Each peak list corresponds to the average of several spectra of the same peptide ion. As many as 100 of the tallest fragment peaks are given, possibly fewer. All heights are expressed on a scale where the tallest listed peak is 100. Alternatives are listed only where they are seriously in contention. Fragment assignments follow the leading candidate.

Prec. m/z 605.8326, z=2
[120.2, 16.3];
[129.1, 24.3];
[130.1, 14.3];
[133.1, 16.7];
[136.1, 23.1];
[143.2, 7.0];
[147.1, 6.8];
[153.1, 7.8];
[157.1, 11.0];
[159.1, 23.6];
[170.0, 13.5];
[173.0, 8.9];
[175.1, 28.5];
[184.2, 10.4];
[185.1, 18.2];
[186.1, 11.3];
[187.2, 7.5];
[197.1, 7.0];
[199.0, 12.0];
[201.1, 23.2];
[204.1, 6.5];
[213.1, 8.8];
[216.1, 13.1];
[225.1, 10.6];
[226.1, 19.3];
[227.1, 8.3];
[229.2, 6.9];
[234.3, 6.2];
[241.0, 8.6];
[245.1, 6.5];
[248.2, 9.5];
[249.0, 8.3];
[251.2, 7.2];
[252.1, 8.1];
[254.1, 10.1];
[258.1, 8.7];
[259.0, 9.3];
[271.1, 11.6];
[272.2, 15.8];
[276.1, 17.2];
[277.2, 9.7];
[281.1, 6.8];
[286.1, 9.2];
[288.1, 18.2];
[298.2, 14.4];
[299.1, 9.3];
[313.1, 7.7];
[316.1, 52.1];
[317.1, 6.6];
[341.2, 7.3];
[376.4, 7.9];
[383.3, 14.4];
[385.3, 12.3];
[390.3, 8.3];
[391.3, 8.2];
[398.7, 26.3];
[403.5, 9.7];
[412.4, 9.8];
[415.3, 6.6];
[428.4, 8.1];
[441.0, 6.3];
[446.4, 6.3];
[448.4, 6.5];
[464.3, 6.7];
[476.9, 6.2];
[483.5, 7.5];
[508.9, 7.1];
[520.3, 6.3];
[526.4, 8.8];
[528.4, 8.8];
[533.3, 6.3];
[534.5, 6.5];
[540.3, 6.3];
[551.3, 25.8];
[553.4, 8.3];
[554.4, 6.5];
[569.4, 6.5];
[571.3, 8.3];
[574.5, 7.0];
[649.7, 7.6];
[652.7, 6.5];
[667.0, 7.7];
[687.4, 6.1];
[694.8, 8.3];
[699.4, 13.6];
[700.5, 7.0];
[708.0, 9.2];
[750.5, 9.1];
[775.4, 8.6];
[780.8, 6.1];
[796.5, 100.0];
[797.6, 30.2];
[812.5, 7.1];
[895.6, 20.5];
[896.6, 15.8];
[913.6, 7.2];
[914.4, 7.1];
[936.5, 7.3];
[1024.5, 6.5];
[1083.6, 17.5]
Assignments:
- y1-H2O, 157.1
- y1, 175.1
- y2-H2O, 254.1
- y2, 272.2
- a2, 288.1
- b2-H2O, 298.2
- b2, 316.1
- y3, 385.3
- b3, 415.3
- y8^2, 448.4
- y5, 571.3
- y6, 699.4
- y6+i, 700.5
- y7, 796.5
- y7+i, 797.6
- y8, 895.6
- y9, 1024.5
Sequence: WEVPQSVIPR
Match confidence: confident, 99%
Alternatives: none found
Bond coverage: 8 of 9
Order taken from the database: S6-V7

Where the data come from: The biological material was derived from Zea mays. Fragmented by HCD. The fragment scans are low resolution (about ±0.5 m/z).